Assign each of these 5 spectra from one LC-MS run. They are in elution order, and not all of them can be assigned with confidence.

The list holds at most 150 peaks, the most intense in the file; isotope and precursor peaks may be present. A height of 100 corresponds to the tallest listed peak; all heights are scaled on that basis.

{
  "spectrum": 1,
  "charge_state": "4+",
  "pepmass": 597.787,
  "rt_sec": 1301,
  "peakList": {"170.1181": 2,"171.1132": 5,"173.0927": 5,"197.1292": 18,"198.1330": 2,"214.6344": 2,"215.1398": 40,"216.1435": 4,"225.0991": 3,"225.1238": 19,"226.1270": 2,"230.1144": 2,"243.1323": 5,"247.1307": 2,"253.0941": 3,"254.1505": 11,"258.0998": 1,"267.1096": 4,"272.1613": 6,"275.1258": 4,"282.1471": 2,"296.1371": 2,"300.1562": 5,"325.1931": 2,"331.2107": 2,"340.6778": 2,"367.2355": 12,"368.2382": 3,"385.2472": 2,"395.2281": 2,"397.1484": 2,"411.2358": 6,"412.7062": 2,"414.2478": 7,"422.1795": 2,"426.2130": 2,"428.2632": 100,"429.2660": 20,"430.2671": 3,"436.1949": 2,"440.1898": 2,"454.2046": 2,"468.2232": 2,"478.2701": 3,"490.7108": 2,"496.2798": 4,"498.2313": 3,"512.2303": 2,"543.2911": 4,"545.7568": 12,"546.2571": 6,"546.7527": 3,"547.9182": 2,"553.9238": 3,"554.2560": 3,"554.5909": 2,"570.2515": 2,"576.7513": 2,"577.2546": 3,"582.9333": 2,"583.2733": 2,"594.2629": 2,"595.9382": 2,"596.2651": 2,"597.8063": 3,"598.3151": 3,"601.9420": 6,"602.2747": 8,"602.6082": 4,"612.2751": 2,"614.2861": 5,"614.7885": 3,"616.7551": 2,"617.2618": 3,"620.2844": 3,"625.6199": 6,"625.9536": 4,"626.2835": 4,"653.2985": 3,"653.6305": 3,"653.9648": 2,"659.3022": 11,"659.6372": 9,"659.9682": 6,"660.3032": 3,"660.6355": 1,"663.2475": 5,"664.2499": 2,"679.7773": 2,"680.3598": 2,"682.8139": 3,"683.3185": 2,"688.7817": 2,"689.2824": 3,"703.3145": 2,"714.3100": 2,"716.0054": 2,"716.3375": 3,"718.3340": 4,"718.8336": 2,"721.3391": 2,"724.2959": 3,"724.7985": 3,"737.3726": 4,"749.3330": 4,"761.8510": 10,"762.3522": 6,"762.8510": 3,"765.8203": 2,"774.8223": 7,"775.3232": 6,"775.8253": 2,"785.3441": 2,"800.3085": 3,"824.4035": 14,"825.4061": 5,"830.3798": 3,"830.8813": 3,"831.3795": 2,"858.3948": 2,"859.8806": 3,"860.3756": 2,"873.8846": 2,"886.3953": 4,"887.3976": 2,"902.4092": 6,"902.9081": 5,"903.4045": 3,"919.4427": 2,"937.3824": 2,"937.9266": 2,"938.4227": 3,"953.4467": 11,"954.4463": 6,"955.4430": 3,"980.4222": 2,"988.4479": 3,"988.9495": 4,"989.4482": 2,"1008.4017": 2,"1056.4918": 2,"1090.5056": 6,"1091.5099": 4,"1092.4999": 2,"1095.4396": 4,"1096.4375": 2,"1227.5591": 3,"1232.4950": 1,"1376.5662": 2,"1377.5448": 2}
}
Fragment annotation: 331.2107 y3 | 428.2632 y4 | 214.6344 y4^2 | 543.2911 y5 | 340.6778 y6^2 | 737.3726 y7 | 824.4035 y8 | 412.7062 y8^2 | 953.4467 y9 | 1090.5056 y10 | 545.7568 y10^2 | 1227.5591 y11 | 614.2861 y11^2 | 682.8139 y12^2 | 761.8510 y14^2 | 830.3798 y15^2 | 553.9238 y15^3 | 582.9333 y16^3 | 902.4092 y17^2 | 601.9420 y17^3 | 937.9266 y18^2 | 625.6199 y18^3 | 988.4479 y19^2 | 659.3022 y19^3 | 716.0054 y21^3 | 243.1323 b2 | 300.1562 b3 | 411.2358 y4-17 | 468.2232 y9-18^2 | 225.1238 b2-18 | 282.1471 b3-18 | 395.2281 b4-18 | 496.2798 b5-18 | 215.1398 a2 | 272.1613 a3 | 171.1132 internal-LG | 173.0927 internal-TA | 225.0991 internal-SH | 230.1144 internal-TAG | 247.1307 internal-HH-28 | 253.0941 internal-HD | 267.1096 internal-HE | 275.1258 internal-HH | 296.1371 internal-HSA | 385.2472 internal-LGIT | 397.1484 internal-SGHD | 216.1435 a2 13C | 226.1270 b2-18 13C | 429.2660 y4 13C | 430.2671 y4 13C2 | 546.2571 y10^2 13C | 554.2560 y15^3 13C | 554.5909 y15^3 13C2 | 583.2733 y16^3 13C | 602.2747 y17^3 13C | 602.6082 y17^3 13C2 | 614.7885 y11^2 13C | 625.9536 y18^3 13C | 626.2835 y18^3 13C2 | 659.6372 y19^3 13C | 659.9682 y19^3 13C2 | 660.3032 y19^3 13C3 | 683.3185 y12^2 13C | 716.3375 y21^3 13C | 762.3522 y14^2 13C | 762.8510 y14^2 13C2 | 825.4061 y8 13C | 830.8813 y15^2 13C | 831.3795 y15^2 13C2 | 902.9081 y17^2 13C | 903.4045 y17^2 13C2 | 938.4227 y18^2 13C | 954.4463 y9 13C | 955.4430 y9 13C2 | 988.9495 y19^2 13C | 989.4482 y19^2 13C2 | 1091.5099 y10 13C
Best hit: ELGITAGSHSAHHHESGHDPAAR[Methyl] [strong]
Modified residues: methylation on R23
Explained intensity: 69%

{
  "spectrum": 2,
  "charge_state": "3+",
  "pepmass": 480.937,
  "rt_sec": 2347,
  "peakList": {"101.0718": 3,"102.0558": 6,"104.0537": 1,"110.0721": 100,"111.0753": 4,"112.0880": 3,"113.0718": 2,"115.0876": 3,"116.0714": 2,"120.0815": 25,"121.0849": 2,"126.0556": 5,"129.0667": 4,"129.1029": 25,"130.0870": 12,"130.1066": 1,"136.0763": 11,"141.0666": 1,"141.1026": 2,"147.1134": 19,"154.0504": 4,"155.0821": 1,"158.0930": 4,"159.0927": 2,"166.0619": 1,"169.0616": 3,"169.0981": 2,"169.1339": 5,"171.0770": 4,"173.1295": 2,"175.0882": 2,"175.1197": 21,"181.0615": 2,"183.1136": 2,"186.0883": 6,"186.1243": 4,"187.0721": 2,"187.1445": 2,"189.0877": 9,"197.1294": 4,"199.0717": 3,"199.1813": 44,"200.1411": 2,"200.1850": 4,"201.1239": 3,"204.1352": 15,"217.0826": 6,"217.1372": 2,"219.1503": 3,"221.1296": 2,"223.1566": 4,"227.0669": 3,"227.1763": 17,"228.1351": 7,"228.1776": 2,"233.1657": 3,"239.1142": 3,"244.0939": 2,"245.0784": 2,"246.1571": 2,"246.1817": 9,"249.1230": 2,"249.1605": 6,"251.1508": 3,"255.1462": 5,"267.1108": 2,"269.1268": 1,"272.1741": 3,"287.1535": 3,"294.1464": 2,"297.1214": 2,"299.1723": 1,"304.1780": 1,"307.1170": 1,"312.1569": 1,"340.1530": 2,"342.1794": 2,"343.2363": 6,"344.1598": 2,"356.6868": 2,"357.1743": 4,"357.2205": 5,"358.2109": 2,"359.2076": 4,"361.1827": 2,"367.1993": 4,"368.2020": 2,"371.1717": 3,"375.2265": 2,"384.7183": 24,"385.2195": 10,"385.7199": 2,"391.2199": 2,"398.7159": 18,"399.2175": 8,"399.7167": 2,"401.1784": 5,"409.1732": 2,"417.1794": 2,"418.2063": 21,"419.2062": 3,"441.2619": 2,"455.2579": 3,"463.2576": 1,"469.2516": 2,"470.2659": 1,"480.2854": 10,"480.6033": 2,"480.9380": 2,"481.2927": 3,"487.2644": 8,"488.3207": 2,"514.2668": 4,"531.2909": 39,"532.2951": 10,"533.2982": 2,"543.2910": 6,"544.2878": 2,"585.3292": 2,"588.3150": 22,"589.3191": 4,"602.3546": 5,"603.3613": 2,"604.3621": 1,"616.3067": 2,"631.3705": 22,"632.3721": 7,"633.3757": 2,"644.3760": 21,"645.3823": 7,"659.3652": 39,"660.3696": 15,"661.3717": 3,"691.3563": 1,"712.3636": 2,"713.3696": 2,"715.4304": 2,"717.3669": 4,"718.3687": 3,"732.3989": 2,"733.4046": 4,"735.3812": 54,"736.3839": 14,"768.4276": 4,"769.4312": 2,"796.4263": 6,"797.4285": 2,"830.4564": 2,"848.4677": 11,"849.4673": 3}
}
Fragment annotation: 175.1197 y1 | 361.1827 y3 | 418.2063 y4 | 531.2909 y5 | 644.3760 y6 | 391.2199 y7^2 | 304.1780 b2 | 659.3652 b7 | 796.4263 b8 | 398.7159 b8^2 | 455.2579 b9^2 | 158.0930 y1-17 | 344.1598 y3-17 | 401.1784 y4-17 | 514.2668 y5-17 | 287.1535 b2-17 | 631.3705 a7 | 768.4276 a8 | 480.6033 p^3 | 101.0718 internal-GA-28 | 129.0667 internal-GA | 169.0616 internal-GE-18 | 186.0883 internal-GAG | 187.0721 internal-GE | 199.1813 internal-LL-28 | 223.1566 internal-HL-28 | 227.1763 internal-LL | 228.1351 internal-VGA | 244.0939 internal-GGE | 251.1508 internal-HL | 102.0558 imm. E | 110.0721 imm. H | 112.0880 imm. R-17 | 120.0815 imm. F | 111.0753 imm. H 13C | 121.0849 imm. F 13C | 200.1850 internal-LL-28 13C | 228.1776 internal-LL 13C | 399.2175 b8^2 13C | 399.7167 b8^2 13C2 | 419.2062 y4 13C | 480.9380 p^3 13C | 532.2951 y5 13C | 533.2982 y5 13C2 | 632.3721 a7 13C | 633.3757 a7 13C2 | 645.3823 y6 13C | 660.3696 b7 13C | 661.3717 b7 13C2 | 769.4312 a8 13C | 797.4285 b8 13C
Best hit: FRVGAGAHLLGGER picked at isotope +1 [very strong]
Modified residues: none
Explained intensity: 53%
Source protein: Hydrazine synthase subunit alpha (kuste2861, Q1Q0T2)
Organism: Kuenenia stuttgartiensis

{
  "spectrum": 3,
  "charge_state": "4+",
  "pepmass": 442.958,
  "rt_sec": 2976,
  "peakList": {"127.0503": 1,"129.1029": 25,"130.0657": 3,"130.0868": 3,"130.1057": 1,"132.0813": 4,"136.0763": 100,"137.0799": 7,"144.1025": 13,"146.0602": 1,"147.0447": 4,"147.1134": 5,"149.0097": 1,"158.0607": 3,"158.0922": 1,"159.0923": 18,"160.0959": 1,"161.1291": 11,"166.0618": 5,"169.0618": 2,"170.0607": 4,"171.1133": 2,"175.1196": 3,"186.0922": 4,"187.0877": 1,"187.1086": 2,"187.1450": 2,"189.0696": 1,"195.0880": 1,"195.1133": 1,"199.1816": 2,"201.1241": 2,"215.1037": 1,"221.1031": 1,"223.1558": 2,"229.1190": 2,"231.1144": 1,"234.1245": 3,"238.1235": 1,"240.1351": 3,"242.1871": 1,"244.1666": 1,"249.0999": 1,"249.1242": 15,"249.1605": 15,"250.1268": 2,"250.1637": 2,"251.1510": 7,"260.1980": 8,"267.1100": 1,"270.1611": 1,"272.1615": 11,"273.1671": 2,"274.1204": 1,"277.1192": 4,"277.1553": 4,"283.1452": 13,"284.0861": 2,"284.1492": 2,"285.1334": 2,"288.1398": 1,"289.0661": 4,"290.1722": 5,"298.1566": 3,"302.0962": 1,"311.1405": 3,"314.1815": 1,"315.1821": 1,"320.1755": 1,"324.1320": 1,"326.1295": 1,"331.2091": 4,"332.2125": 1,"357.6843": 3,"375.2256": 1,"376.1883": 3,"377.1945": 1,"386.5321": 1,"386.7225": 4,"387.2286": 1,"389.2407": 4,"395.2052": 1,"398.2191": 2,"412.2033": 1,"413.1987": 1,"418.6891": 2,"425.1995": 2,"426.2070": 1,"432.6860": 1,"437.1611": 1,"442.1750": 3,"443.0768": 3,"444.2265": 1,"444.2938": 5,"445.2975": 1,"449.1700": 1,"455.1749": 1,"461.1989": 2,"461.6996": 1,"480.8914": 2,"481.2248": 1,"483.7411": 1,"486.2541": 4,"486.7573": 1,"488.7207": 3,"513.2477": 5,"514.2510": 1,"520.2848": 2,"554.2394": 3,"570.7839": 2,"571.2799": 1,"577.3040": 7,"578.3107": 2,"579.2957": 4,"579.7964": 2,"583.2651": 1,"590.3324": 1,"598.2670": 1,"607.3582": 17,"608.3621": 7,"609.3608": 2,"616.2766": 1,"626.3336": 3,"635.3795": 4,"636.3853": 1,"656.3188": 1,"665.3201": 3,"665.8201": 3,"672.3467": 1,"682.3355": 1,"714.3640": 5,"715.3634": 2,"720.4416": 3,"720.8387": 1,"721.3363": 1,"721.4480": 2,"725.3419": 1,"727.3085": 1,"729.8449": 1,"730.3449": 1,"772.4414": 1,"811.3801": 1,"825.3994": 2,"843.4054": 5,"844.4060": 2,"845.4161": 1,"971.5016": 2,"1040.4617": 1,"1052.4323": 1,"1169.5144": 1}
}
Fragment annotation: 147.1134 y1 | 290.1722 y2 | 389.2407 y3 | 520.2848 y4 | 577.3040 y5 | 714.3640 y6 | 357.6843 y6^2 | 843.4054 y7 | 971.5016 y8 | 486.2541 y8^2 | 579.2957 y9^2 | 386.5321 y9^3 | 665.3201 y11^2 | 729.8449 y12^2 | 311.1405 b2 | 129.1029 y1-18 | 130.0868 y1-17 | 272.1615 y2-18 | 825.3994 y7-18 | 413.1987 y7-18^2 | 570.7839 y9-17^2 | 656.3188 y11-18^2 | 720.8387 y12-18^2 | 283.1452 a2 | 189.0696 internal-GM | 195.0880 internal-HG | 249.0999 internal-EH-18 | 249.1242 internal-FE-28 | 267.1100 internal-EH | 277.1192 internal-FE | 288.1398 internal-GMV | 315.1821 internal-WK | 324.1320 internal-EHG | 326.1295 internal-HGM | 377.1945 internal-KEH-18 | 395.2052 internal-KEH | 425.1995 internal-HGMV | 444.2265 internal-WKE | 449.1700 internal-FEGD | 455.1749 internal-EHGM | 136.0763 imm. Y | 159.0923 imm. W | 130.1057 y1-18 13C | 137.0799 imm. Y 13C | 160.0959 imm. W 13C | 250.1268 internal-FE-28 13C | 273.1671 y2-18 13C | 284.1492 a2 13C | 426.2070 internal-HGMV 13C | 486.7573 y8^2 13C | 578.3107 y5 13C | 579.7964 y9^2 13C | 665.8201 y11^2 13C | 715.3634 y6 13C | 721.3363 y12-18^2 13C | 730.3449 y12^2 13C | 844.4060 y7 13C | 845.4161 y7 13C2
Best hit: YFEGDWKEHGMVE[Methyl]K [strong]
Modified residues: methylation on E13
Explained intensity: 55%
Source protein: Hydrazine synthase subunit alpha (kuste2861, Q1Q0T2)
Organism: Kuenenia stuttgartiensis

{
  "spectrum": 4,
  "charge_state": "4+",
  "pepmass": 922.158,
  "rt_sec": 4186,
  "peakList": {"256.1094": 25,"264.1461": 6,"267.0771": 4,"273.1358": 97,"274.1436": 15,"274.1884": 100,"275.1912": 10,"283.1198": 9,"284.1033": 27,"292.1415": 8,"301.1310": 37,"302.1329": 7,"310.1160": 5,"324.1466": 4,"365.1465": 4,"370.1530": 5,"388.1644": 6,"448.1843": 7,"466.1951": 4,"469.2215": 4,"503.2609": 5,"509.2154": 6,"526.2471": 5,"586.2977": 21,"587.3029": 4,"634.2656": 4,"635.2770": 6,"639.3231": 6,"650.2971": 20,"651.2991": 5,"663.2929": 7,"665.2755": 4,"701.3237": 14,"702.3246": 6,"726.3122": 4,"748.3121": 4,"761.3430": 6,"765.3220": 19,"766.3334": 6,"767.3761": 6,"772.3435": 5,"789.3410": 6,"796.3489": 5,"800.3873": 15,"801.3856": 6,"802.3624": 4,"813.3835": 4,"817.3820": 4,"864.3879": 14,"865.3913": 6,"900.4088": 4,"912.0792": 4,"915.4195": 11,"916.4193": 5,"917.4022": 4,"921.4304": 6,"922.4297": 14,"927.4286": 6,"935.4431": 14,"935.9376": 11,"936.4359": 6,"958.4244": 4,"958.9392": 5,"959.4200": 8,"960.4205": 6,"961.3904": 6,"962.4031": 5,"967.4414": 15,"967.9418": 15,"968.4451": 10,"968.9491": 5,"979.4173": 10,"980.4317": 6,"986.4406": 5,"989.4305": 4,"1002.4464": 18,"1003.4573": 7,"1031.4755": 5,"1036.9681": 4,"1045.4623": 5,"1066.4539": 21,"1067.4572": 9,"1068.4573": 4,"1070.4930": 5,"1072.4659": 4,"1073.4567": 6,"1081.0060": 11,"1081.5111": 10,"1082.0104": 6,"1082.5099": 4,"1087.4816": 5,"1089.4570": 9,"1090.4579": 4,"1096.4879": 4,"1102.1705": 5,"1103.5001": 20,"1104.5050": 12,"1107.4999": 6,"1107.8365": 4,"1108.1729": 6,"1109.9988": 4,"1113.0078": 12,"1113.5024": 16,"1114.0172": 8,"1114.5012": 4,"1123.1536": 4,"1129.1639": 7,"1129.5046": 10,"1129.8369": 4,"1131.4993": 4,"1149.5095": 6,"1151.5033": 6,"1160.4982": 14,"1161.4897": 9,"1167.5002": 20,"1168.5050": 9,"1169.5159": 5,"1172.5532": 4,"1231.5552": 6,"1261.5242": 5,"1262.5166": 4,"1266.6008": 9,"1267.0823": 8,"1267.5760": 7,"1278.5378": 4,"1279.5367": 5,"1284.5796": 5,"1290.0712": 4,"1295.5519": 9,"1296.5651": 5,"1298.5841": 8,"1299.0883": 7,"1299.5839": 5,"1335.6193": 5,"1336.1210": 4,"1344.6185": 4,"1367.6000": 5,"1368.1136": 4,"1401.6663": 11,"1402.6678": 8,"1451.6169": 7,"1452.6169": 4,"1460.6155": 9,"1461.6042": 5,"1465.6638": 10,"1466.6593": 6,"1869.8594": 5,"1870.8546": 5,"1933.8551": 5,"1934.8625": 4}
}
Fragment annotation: 274.1884 y2 | 503.2609 y4 | 650.2971 y5 | 765.3220 y6 | 864.3879 y7 | 979.4173 y8 | 1066.4539 y9 | 1167.5002 y10 | 1295.5519 y11 | 1465.6638 y13 | 1933.8551 y17 | 967.4414 y17^2 | 1113.0078 y20^2 | 1298.5841 y24^2 | 301.1310 b2 | 388.1644 b3 | 665.2755 b5 | 1089.4570 b8 | 1261.5242 b10 | 1460.6155 b12 | 586.2977 y5-64 | 701.3237 y6-64 | 800.3873 y7-64 | 915.4195 y8-64 | 1002.4464 y9-64 | 1103.5001 y10-64 | 1231.5552 y11-64 | 1278.5378 y11-17 | 1401.6663 y13-64 | 935.4431 y17-64^2 | 958.4244 y17-18^2 | 958.9392 y17-17^2 | 1081.0060 y20-64^2 | 1290.0712 y24-17^2 | 283.1198 b2-18 | 284.1033 b2-17 | 370.1530 b3-18 | 748.3121 b6-18 | 273.1358 a2 | 917.4022 p-18^4 | 292.1415 internal-PGH | 310.1160 internal-HGD | 324.1466 internal-WH | 365.1465 internal-SNY | 466.1951 internal-SNYT | 469.2215 internal-HPFS | 526.2471 internal-PFSHG | 639.3231 internal-PFSHGL | 275.1912 y2 13C | 302.1329 b2 13C | 587.3029 y5-64 13C | 651.2991 y5 13C | 702.3246 y6-64 13C | 801.3856 y7-64 13C | 865.3913 y7 13C | 916.4193 y8-64 13C | 935.9376 y17-64^2 13C | 936.4359 y17-64^2 13C2 | 967.9418 y17^2 13C | 968.4451 y17^2 13C2 | 968.9491 y17^2 13C3 | 1003.4573 y9-64 13C | 1067.4572 y9 13C | 1068.4573 y9 13C2 | 1081.5111 y20-64^2 13C | 1082.0104 y20-64^2 13C2 | 1082.5099 y20-64^2 13C3 | 1090.4579 b8 13C | 1104.5050 y10-64 13C | 1113.5024 y20^2 13C | 1168.5050 y10 13C | 1169.5159 y10 13C2 | 1262.5166 b10 13C | 1279.5367 y11-17 13C | 1296.5651 y11 13C | 1299.0883 y24^2 13C | 1299.5839 y24^2 13C2 | 1402.6678 y13-64 13C | 1466.6593 y13 13C | 1934.8625 y17 13C
Best hit: NWSNYTWHGDQAPGHPFSHGLQTSDVDM[Oxidation]NDVR picked at isotope +1 [very strong]
Modified residues: oxidation on M28
Explained intensity: 68%
Source protein: Nitrite oxidoreductase subunit A (narG, Q1PZD8)
Organism: Kuenenia stuttgartiensis

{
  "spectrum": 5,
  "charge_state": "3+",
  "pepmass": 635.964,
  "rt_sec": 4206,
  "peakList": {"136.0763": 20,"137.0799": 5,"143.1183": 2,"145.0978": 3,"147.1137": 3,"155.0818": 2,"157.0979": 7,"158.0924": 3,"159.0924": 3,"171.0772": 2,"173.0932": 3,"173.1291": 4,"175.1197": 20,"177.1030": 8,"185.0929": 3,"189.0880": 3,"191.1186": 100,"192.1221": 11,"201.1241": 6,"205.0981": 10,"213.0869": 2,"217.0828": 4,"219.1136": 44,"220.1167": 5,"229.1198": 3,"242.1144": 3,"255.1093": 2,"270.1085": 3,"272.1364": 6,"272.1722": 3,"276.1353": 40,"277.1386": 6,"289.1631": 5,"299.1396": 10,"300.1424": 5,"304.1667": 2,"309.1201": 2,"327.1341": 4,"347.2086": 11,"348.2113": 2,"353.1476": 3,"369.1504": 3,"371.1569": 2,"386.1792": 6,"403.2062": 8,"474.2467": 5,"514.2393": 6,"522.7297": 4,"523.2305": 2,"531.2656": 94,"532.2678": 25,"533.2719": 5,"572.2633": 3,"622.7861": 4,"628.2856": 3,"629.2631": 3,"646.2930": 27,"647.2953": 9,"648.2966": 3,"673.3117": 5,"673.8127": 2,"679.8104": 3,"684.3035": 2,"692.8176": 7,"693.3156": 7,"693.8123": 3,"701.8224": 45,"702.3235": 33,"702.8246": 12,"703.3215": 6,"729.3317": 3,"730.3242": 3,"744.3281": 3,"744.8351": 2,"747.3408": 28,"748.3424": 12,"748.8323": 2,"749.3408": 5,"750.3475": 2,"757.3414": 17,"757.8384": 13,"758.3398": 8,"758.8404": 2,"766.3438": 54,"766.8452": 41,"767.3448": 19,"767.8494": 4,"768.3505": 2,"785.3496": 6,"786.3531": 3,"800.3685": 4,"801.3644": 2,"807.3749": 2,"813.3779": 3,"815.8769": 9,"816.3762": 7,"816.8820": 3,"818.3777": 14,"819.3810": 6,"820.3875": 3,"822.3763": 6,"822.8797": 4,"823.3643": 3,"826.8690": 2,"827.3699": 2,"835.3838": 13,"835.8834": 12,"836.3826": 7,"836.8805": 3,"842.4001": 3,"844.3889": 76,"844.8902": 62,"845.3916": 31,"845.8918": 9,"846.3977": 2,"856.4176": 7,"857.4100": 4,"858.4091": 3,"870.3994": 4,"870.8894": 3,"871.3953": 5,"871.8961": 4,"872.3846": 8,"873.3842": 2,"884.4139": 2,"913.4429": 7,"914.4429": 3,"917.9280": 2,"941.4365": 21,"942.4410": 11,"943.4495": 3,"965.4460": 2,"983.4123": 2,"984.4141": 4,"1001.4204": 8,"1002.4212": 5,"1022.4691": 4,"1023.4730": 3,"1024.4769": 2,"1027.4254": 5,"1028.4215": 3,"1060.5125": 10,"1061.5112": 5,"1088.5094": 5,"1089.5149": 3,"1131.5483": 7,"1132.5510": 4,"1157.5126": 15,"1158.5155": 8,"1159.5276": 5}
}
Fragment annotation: -
Best hit: no reliable match

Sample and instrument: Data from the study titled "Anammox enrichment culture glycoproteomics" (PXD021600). The study's record names Candidatus Kuenenia stuttgartensis and Candidatus Brocadia sapporoensis. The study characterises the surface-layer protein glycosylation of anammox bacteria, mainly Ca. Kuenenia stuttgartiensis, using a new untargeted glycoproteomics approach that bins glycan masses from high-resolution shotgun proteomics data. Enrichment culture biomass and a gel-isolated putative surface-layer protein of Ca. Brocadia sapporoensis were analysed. Conditions of this sample: material: enrichment culture biomass. The peptides result from digestion with trypsin. The fragmentation method was HCD, and the measurements were made on Q Exactive.